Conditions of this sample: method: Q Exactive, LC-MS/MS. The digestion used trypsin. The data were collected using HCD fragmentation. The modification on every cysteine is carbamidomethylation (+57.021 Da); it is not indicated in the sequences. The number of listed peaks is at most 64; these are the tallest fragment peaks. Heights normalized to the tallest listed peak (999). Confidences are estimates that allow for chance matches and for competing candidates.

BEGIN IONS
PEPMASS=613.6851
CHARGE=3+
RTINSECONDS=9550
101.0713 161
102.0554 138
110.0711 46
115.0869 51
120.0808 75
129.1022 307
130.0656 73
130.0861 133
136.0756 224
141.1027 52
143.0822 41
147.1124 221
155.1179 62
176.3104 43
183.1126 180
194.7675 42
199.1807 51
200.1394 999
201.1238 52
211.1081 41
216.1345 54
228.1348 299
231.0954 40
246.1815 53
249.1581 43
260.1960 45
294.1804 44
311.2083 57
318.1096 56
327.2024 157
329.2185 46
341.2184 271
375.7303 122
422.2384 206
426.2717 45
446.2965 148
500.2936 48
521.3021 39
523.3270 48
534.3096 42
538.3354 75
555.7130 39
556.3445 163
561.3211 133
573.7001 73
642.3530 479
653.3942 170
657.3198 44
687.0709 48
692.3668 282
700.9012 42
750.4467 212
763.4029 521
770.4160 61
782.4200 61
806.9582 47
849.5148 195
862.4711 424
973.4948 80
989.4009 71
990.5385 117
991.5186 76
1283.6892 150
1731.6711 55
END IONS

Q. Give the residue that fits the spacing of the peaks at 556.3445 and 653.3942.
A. With a residue mass of 97.0528, proline (P) matches the gap of 97.0497.

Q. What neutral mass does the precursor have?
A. 1838.033 Da [(m/z − 1.00728) × 3].

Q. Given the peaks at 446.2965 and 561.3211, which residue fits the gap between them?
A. The difference is 115.0246, which corresponds to aspartate (D), residue mass 115.0269.

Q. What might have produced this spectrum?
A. NLSKLPPVQVAMDSLVK
Assignment confidence: 99%
Also possible: none close

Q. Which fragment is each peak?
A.
101.0713	imm Q
129.1022	y1-H2O
130.0861	y1-NH3
147.1124	y1
183.1126	int LS-H2O
200.1394	a2
201.1238	int LS
211.1081	b2-NH3
216.1345	int SK
228.1348	b2
246.1815	y2
294.1804	int PPV
311.2083	int LSK-H2O
318.1096	int AMD
327.2024	b6 2+
329.2185	int LSK
375.7303	b7 2+
422.2384	int PPVQ
426.2717	int SKLP
446.2965	y4
538.3354	b5-H2O
556.3445	b5
561.3211	y5
642.3530	y12 2+
653.3942	b6
692.3668	y6
750.4467	b7
763.4029	y7
849.5148	b8
862.4711	y8
973.4948	y9-NH3
990.5385	y9
1283.6892	y12

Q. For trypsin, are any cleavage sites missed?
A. Yes, 1; the enzyme did not cut after K4.